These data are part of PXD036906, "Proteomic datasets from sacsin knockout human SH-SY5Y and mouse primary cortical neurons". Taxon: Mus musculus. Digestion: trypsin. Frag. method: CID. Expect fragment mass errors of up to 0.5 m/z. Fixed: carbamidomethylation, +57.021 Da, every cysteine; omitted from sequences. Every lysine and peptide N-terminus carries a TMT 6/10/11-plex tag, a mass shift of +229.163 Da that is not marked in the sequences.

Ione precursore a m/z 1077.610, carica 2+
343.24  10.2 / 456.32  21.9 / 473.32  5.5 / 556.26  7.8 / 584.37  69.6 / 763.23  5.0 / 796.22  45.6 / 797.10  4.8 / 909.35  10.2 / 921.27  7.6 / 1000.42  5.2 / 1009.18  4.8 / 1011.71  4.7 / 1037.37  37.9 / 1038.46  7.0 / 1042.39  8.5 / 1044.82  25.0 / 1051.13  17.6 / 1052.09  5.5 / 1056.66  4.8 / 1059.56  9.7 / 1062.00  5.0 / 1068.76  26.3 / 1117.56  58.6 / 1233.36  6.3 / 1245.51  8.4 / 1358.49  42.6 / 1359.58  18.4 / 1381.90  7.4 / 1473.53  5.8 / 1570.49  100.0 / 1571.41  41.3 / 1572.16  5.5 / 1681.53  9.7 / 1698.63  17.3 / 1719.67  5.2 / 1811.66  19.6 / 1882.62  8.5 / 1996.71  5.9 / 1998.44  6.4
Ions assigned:
m/z 763.23: y6
m/z 921.27: y8
m/z 1117.56: y10
m/z 1245.51: y11
m/z 1358.49: y12
m/z 1473.53: y13
m/z 1570.49: y14
m/z 1698.63: y15
m/z 1811.66: y16
m/z 343.24: b1
m/z 456.32: b2
m/z 584.37: b3
m/z 796.22: b5
m/z 909.35: b6
m/z 1037.37: b7
m/z 1233.36: b9
m/z 1719.67: b14
m/z 1882.62: b15
m/z 1681.53: y15-NH3
m/z 556.26: a3
m/z 797.10: b5 isotope
m/z 1038.46: b7 isotope
m/z 1359.58: y12 isotope
m/z 1571.41: y14 isotope
Putative peptide: LLQPDLQPVSASQLYPR
Confidence: high, 99%
Elemental formula: C95[13C]4H161N24[15N]O28
Calculated mass: 2153.2047 Da
From protein: Dynactin subunit 4 (Dctn4, Q8CBY8)
Position in protein: 256-272
Taxon: Mus musculus
Residues whose order the peaks leave open: P8-V9, S10-A11, S12-L14, P16-R17